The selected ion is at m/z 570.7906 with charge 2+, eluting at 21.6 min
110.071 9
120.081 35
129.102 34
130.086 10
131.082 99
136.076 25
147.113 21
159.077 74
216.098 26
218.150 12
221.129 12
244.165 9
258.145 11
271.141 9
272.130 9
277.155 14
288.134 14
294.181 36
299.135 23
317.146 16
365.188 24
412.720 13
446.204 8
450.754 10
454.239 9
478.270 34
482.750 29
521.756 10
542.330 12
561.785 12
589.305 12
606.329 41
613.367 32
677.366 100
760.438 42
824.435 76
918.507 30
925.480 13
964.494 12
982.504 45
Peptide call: SAGTFAQLM(ox)AK
P(correct): 99%
Runners-up: -
Modifications: oxidation on M9; Calculated mass: 1139.5645 Da; Precursor mass error: +1.9 ppm; Matched intensity: 84%; Cleavages seen: 9 of 10; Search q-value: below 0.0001; Species: Cellulophaga lytica; Observed mass: 1139.567 Da; Order taken from the database: S1-A2
Assigned peaks: 147.113: y1; 218.150: y2; 365.188: y3; 478.270: y4; 606.329: y5; 677.366: y6; 824.435: y7; 412.720: y7++; 925.480: y8; 982.504: y9; 159.077: b2; 216.098: b3; 317.146: b4; 129.102: y1-H2O; 130.086: y1-NH3; 542.330: y5-CH4SO; 589.305: y5-NH3; 613.367: y6-CH4SO; 760.438: y7-CH4SO; 454.239: y8-H2O++; 918.507: y9-CH4SO; 964.494: y9-H2O; 482.750: y9-H2O++; 299.135: b4-H2O; 446.204: b5-H2O; 131.082: a2; 561.785: precursor-H2O++; 120.081: immonium F

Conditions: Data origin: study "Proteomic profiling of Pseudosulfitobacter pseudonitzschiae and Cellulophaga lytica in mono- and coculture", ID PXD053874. The study covers Cellulophaga lytica and Pseudosulfitobacter pseudonitzschiae. Sample details: material: cells from agar colonies; medium: RMAR agar (1.2% agar). The digestion used trypsin. Fragment spectra were generated by HCD and measured on Orbitrap Exploris 480.